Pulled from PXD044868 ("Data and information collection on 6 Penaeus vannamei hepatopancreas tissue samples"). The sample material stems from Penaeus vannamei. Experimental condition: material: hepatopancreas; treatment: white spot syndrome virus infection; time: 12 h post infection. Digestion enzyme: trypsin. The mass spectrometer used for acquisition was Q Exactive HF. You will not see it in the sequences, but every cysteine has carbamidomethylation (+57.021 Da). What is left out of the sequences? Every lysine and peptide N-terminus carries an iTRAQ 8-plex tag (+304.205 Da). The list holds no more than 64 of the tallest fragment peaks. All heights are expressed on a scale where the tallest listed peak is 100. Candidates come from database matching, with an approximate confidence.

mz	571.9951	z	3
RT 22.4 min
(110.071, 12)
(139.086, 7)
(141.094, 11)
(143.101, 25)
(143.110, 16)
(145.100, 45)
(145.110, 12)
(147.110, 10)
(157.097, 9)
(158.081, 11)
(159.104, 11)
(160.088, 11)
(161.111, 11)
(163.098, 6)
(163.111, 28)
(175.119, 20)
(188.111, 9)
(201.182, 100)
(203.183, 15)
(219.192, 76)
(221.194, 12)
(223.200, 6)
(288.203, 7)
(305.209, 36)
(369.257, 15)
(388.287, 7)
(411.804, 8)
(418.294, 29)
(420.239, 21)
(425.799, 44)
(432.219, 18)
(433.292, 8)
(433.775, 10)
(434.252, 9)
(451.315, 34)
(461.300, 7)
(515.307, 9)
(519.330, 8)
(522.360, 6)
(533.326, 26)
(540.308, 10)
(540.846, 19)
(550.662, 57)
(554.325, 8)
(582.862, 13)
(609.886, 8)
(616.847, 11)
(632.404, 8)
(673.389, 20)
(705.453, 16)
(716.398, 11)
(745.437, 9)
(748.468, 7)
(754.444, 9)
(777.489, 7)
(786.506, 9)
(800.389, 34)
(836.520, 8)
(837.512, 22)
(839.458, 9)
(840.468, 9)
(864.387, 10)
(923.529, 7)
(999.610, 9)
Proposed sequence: LKPVGDSSM[Oxidation]R, 90%
PTMs: oxidation on M9 | Formula: C59[13C]14H128N20[15N]2O22S | Calculated mass: 1712.9705 Da | Precursor mass error: -4.1 ppm | Bonds covered: 4 of 9 | Measured neutral mass: 1712.963 Da | Residues whose order the peaks leave open: P3-D6, S7-M9
Identified fragments: 550.662 (prec-CH4SO^3), 425.799 (b2^2), 800.389 (y8-CH4SO), 418.294 (b1), 175.119 (y1), 432.219 (y4-CH4SO), 864.387 (y8), 609.886 (b6^2)